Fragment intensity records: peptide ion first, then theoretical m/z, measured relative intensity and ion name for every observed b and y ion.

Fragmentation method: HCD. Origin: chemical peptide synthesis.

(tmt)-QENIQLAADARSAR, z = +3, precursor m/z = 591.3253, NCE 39
	175.119, int 14 y1
	245.148, int 1 y4++
	246.156, int 2 y2
	280.667, int 100 y5++
	333.188, int 8 y3
	338.180, int 3 y6++
	358.229, int 10 b1
	373.699, int 1 y7++
	409.217, int 2 y8++
	465.759, int 2 y9++
	487.271, int 8 b2
	529.789, int 1 y10++
	560.326, int 5 y5
	586.331, int 2 y11++
	601.314, int 23 b3
	643.352, int 2 y12++
	707.873, int 2 y13++
	714.398, int 8 b4
	746.390, int 1 y7
	799.428, int 2 b13++
	817.427, int 2 y8
	842.457, int 6 b5
	955.541, int 1 b6

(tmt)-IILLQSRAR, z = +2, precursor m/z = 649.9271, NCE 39
	175.119, int 54 y1
	246.156, int 19 y2
	343.254, int 100 b1
	402.257, int 4 y3
	456.338, int 63 b2
	478.804, int 2 y8++
	489.289, int 5 y4
	527.353, int 16 b7++
	562.871, int 4 b8++
	569.422, int 70 b3
	617.348, int 8 y5
	682.506, int 37 b4
	730.432, int 9 y6
	810.565, int 18 b5
	843.516, int 12 y7
	956.600, int 17 y8

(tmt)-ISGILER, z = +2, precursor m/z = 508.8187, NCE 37
	175.119, int 100 y1
	304.162, int 4 y2
	343.254, int 20 b1
	417.246, int 3 y3
	430.286, int 8 b2
	487.308, int 35 b3
	530.330, int 3 y4
	587.351, int 9 y5
	600.392, int 67 b4
	674.383, int 31 y6
	713.476, int 36 b5
	842.518, int 23 b6

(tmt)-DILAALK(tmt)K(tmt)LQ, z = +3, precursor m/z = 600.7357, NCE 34
	345.197, int 100 b1
	458.281, int 54 b2
	487.842, int 13 y4++
	544.384, int 39 y5++
	571.365, int 53 b3
	579.902, int 36 y6++
	592.394, int 42 b7++
	615.421, int 68 y7++
	617.418, int 35 y3
	642.402, int 45 b4
	671.963, int 65 y8++
	713.440, int 25 b5
	728.505, int 93 y9++
	826.524, int 14 b6
	974.676, int 7 y4
	1229.835, int 8 y7

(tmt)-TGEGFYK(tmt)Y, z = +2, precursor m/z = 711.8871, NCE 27
	331.218, int 42 b1
	388.239, int 14 b2
	517.282, int 77 b3
	539.339, int 30 y2
	574.303, int 18 b4
	621.350, int 100 b7++
	702.402, int 45 y3
	721.372, int 33 b5
	849.471, int 20 y4
	884.435, int 36 b6
	906.492, int 91 y5
	1035.535, int 17 y6
	1092.556, int 65 y7

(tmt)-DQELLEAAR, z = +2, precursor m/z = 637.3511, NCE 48
	175.119, int 81 y1
	246.156, int 11 y2
	317.193, int 33 y3
	345.197, int 47 b1
	446.236, int 7 y4
	473.256, int 34 b2
	559.320, int 6 y5
	602.298, int 100 b3
	672.404, int 10 y6
	715.382, int 46 b4
	801.446, int 3 y7
	828.466, int 12 b5
	929.505, int 12 y8
	957.509, int 6 b6

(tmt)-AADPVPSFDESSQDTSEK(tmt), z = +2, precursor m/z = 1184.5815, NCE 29
	301.207, int 5 b1
	372.244, int 8 b2
	376.276, int 10 y1
	487.271, int 100 b3
	505.318, int 4 y2
	584.324, int 6 b4
	592.350, int 3 y3
	683.393, int 29 b5
	693.398, int 17 y4
	808.425, int 5 y5
	843.389, int 3 y13++
	936.484, int 3 y6
	941.449, int 2 y15++
	1014.546, int 2 b8
	1023.516, int 3 y7
	1110.548, int 4 y8
	1129.573, int 7 b9
	1239.590, int 10 y9
	1354.617, int 6 y10
	1560.738, int 2 b13
	1675.765, int 3 b14
	1685.770, int 24 y13
	1881.891, int 23 y15